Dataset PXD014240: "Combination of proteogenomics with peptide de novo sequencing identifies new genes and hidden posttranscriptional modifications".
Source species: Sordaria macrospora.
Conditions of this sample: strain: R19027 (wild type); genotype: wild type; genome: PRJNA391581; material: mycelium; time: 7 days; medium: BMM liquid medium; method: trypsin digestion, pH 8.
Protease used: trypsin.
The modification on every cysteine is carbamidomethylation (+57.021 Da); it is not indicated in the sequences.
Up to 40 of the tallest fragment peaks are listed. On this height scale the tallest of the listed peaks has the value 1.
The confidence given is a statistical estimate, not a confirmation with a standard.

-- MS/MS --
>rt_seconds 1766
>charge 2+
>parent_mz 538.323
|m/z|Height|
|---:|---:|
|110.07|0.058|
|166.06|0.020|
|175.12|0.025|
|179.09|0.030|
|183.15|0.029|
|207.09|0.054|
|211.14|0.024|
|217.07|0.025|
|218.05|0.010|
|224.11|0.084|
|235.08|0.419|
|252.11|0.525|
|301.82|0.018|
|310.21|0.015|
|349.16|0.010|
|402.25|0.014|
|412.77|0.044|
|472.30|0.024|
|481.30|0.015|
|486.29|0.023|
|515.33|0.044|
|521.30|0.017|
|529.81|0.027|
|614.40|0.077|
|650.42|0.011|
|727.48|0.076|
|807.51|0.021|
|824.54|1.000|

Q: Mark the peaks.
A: y(1) = 175.12, y(3) = 402.25, y(4) = 515.33, y(5) = 614.40, y(6) = 727.48, y(7) = 824.54, y(7)++ = 412.77, y(8)++ = 481.30, b(2) = 252.11, b(3) = 349.16, y(7)-NH3 = 807.51, b(2)-NH3 = 235.08, a(2) = 224.11, prec-NH3++ = 529.81, internal PL-CO = 183.15, internal PL = 211.14, internal PLV = 310.21, internal PLVLNI = 650.42, imm(H) = 110.07

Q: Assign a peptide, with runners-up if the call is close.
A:
* NHPLVLNIR | confident